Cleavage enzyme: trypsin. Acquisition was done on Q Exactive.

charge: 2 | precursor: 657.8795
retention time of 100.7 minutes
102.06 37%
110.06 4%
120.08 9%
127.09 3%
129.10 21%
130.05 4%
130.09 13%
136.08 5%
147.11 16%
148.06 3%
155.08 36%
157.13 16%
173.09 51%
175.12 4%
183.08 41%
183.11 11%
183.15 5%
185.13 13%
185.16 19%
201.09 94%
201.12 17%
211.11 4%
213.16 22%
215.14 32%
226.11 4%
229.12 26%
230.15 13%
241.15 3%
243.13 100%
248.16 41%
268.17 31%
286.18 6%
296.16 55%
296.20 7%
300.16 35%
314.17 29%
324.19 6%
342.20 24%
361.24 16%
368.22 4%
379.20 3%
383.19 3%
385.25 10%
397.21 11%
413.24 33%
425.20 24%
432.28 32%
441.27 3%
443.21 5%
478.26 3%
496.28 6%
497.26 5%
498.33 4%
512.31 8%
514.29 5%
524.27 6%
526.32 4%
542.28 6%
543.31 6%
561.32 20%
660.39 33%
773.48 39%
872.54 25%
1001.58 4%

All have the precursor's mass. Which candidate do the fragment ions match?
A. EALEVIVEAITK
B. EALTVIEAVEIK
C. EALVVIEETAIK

A
Count of matched b and y ions: 13 for A, 5 for B and 8 for C.

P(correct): 0.99
Assigned peaks: a1 at 102.06 | y1-H2O at 129.10 | y1-NH3 at 130.09 | y1 at 147.11 | AL-CO internal at 157.13 | a2 at 173.09 | b2-H2O at 183.08 | AL internal at 185.13 | VI-CO internal at 185.16 | b2 at 201.09 | EV-CO internal at 201.12 | EV-H2O internal at 211.11 | VI internal at 213.16 | IT internal at 215.14 | EV internal at 229.12 | y2-H2O at 230.15 | LE internal at 243.13 | y2 at 248.16 | a3 at 286.18 | b3-H2O at 296.16 | VEA internal at 300.16 | b3 at 314.17 | LEV-H2O internal at 324.19 | LEV internal at 342.20 | y3 at 361.24 | ALEV internal at 413.24 | b4-H2O at 425.20 | y4 at 432.28 | EVIV internal at 441.27 | b4 at 443.21 | a5 at 514.29 | b5-H2O at 524.27 | b5 at 542.28 | y5-H2O at 543.31 | y5 at 561.32 | y6 at 660.39 | y7 at 773.48 | y8 at 872.54 | y9 at 1001.58